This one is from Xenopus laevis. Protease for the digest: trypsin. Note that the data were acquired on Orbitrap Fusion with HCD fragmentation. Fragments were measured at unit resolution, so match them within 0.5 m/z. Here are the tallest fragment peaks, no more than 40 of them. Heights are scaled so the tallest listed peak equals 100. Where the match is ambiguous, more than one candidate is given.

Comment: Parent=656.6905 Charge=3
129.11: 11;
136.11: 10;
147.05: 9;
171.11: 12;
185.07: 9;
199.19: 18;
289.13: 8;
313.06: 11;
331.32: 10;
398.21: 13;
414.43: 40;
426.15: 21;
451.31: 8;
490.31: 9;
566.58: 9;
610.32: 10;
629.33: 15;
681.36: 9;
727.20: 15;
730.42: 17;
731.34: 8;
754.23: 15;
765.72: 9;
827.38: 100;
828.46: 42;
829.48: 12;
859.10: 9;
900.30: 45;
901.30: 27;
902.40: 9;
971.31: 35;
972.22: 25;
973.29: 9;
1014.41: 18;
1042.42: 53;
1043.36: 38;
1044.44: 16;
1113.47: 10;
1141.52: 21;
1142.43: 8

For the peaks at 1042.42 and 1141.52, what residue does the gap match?
gap=99.10; residue=valine (V); residue mass=99.07

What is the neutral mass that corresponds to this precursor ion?
Multiplying (m/z − 1.00728) by 3 gives a neutral mass of 1967.050 Da.

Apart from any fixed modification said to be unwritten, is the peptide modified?
Reportable modification: yes; acetylation on the N-terminus.

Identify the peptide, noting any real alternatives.
[Acetyl]-MDIRGAVDAAVPTNIIAAK (confidence 99%)

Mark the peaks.
y8 (827.38), b10 (1042.42), b8 (900.30), y8 isotope (828.46), y8++ (414.43), b10 isotope (1043.36), b9 (971.31), b8 isotope (901.30), b9 isotope (972.22), b11 (1141.52), y7 (730.42), y6 (629.33), b14++ (727.20), y1 (147.05), y10-H2O++ (490.31), b11 isotope (1142.43), y7 isotope (731.34), y3 (289.13)

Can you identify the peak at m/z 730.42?
Ion: y7. m/z: 730.42. Corresponds to the last 7 residues (TNIIAAK), charge 1+.

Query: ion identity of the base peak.
At m/z 827.38 the ion is y8, which denotes the last 8 residues (PTNIIAAK), charge 1+.